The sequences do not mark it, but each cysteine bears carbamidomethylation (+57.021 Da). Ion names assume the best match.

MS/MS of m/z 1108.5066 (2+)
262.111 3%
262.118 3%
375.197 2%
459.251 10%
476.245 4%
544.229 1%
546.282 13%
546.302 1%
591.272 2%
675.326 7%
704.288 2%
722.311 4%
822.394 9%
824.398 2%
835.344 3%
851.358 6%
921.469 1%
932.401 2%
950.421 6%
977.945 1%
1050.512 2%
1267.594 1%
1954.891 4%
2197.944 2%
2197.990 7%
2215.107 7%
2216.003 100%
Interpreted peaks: precursor 2216.003, y5 546.282, y4 459.251, y7 822.394, y6 675.326, b8 950.421, b7 851.358, y17 1954.891, b6 722.311, b4 476.245, b2 262.118, b5 591.272, b8-H2O 932.401, y9 1050.512, b3 375.197, y8 921.469, y17++ 977.945
Peptide call: FNLTDMEVTDEVFESPQSK
Probability: 99%
Elemental formula: C96H146N22O36S
Monoisotopic mass: 2214.9991 Da
Error: -0.2 ppm
Explained intensity: 85%
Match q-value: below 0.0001
Precursor neutral mass: 2214.999 Da

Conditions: Proteins were subjected to digestion with trypsin.